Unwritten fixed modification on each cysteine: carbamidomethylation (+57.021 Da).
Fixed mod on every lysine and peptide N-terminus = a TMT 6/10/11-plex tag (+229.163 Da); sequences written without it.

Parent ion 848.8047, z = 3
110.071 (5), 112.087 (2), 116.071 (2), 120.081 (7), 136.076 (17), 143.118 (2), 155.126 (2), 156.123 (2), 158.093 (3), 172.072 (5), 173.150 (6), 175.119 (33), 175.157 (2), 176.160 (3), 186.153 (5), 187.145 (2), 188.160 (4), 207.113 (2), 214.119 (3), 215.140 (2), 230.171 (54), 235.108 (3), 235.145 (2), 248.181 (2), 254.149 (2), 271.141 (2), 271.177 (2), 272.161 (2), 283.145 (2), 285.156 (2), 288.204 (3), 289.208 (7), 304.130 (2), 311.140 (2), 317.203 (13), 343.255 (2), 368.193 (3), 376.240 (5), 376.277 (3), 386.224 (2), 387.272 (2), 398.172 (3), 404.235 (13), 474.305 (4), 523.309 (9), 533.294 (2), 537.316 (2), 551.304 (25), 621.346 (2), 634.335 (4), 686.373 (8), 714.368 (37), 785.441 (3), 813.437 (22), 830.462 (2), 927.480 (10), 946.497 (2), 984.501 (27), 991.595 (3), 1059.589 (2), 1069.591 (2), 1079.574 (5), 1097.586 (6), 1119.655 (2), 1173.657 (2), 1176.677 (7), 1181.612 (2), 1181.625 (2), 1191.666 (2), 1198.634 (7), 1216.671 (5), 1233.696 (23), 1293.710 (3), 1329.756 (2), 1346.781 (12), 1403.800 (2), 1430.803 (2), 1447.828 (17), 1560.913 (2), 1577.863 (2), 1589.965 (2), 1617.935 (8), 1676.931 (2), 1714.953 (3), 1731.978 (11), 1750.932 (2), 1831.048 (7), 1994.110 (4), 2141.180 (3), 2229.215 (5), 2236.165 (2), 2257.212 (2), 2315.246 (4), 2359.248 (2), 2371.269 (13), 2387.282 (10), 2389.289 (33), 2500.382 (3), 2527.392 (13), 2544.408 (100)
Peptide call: SSFYVNGLTLGGQKCSVIR
Certainty: 0.99
Theoretical neutral mass: 2543.3936 Da; Mass error: -0.5 ppm; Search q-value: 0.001; Taxon: Homo sapiens; Observed mass: 2543.392 Da
Annotation: 2544.41 = precursor, 230.17 = tag ion, 714.37 = b4, 175.12 = y1, 984.50 = b7, 551.30 = b3, 1233.70 = y9, 813.44 = b5, 136.08 = immonium Y, 1447.83 = y11, 317.20 = b1, 404.24 = b2, 1346.78 = y10, 1731.98 = y14, 927.48 = b6, 523.31 = a3, 1617.94 = y13, 686.37 = a4, 1176.68 = y8, 1198.63 = b9, 289.21 = a1, 1831.05 = y15, 120.08 = immonium F, 1097.59 = b8, 2229.22 = a17, 1079.57 = b16^2, 172.07 = NG internal, 1216.67 = y9-NH3, 376.24 = a2, 1994.11 = y16, 634.34 = y5, 474.31 = y4, 288.20 = y2, 1293.71 = b10-H2O, 991.60 = y6, 214.12 = VN internal, 1714.95 = y14-NH3, 785.44 = a5, 158.09 = y1-NH3, 2141.18 = y17, 235.11 = SF internal, 398.17 = SFY internal, 271.18 = y2-NH3, 187.15 = LT-CO internal, 271.14 = VNG internal, 112.09 = immonium R-NH3, 1069.59 = a8, 215.14 = LT internal, 272.16 = GLT internal, 1430.80 = y11-NH3, 254.15 = GLT-H2O internal, 283.15 = FY-CO internal, 1560.91 = y12, 2257.21 = b17, 533.29 = b3-H2O, 387.27 = y3, 285.16 = NGL internal, 1329.76 = y10-NH3, 1119.66 = y7, 386.22 = b2-H2O, 207.11 = SF-CO internal, 1181.61 = b9-NH3, 311.14 = FY internal

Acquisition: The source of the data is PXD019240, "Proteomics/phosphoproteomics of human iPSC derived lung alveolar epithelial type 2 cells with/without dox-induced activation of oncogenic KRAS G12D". Sample species: Homo sapiens. Sample conditions: strain: iPSC line with NKX2-1 GFP and SFTPC tdTomato reporters; material: iPSC-derived alveolar epithelial type 2 cells; genotype: doxycycline-inducible KRAS G12D in AAVS1; extract: whole proteome; tmt mix: doxycycline vs vehicle. The protease used was trypsin. The mass spectrometer used for acquisition was Q Exactive HF-X. Where isotope peaks gave a fragment's charge, it was converted to its singly charged m/z.